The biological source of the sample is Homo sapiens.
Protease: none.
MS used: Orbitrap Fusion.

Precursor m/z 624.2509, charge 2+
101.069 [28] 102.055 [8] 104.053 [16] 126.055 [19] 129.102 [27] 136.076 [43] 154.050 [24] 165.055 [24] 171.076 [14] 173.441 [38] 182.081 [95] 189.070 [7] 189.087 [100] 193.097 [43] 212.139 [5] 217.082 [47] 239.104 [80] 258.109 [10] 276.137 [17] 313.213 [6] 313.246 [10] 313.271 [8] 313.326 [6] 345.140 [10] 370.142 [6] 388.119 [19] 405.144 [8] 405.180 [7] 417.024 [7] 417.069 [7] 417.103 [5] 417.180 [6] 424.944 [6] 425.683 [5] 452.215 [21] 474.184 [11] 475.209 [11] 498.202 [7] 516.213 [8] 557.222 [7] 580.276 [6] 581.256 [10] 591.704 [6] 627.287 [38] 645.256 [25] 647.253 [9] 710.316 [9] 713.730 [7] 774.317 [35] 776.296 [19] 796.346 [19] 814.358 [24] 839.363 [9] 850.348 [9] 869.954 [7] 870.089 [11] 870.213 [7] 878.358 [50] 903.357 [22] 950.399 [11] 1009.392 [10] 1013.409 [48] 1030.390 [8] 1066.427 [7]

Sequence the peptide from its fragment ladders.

Neutral mass 1246.487 Da (precursor m/z 624.2509, 2+).

y series, reading in from the C-terminus, initial value water plus a proton (19.018):
y1 182.081: +163.063 = Y
y2 239.104: +57.023 = G
y3 370.142: +131.038 = M
y5 627.287: +257.145 = a gap that may be E + K, or R + T (this step gives no order)
y6 774.317: +147.030 = M(+15.99)
y7 903.357: +129.040 = E
Delta mass, final y ion to intact peptide (MH+): 344.14 = a stretch that the mass alone does not identify

Reading the b ions from the N-terminus, with a proton (1.007) as the start:
b2 217.082: +216.075 = a gap that may be C + L/I, or D + T, or E + S (this step gives no order)
b3 345.140: +128.058 = Q
b4 474.184: +129.044 = E
b? 878.358: +404.174 = a stretch that the mass alone does not identify
b? 1009.392: +131.034 = M
b? 1066.427: +57.035 = G
(MH+ - H2O) less the final b ion: 163.06 = Y

From these steps alone: [216.075 Da]QEM[Oxidation][257.145 Da]MGY.

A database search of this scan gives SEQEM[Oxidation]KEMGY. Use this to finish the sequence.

The gap of 216.075 is SE, calculated 216.075.
The gap of 257.145 is KE, calculated 257.138.
The peptide's calculated mass is 1246.485 Da.

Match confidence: near certain
Ion assignments: 101.069 Imm-Q; 102.055 Imm-E; 104.053 Imm-M; 136.076 Imm-Y; 182.081 y1; 189.070 internal MG; 189.087 a2; 217.082 b2; 239.104 y2; 258.109 internal EQ; 276.137 internal M[Oxidation]K; 345.140 b3; 370.142 y3; 405.144 internal QEM[Oxidation]; 405.180 internal EM[Oxidation]K; 474.184 b4; 516.213 y8^2; 557.222 b5-CH4SO; 627.287 y5; 710.316 y6-CH4SO; 774.317 y6; 814.358 b7-CH4SO; 839.363 y7-CH4SO; 878.358 b7; 903.357 y7; 1009.392 b8; 1013.409 y8-H2O; 1066.427 b9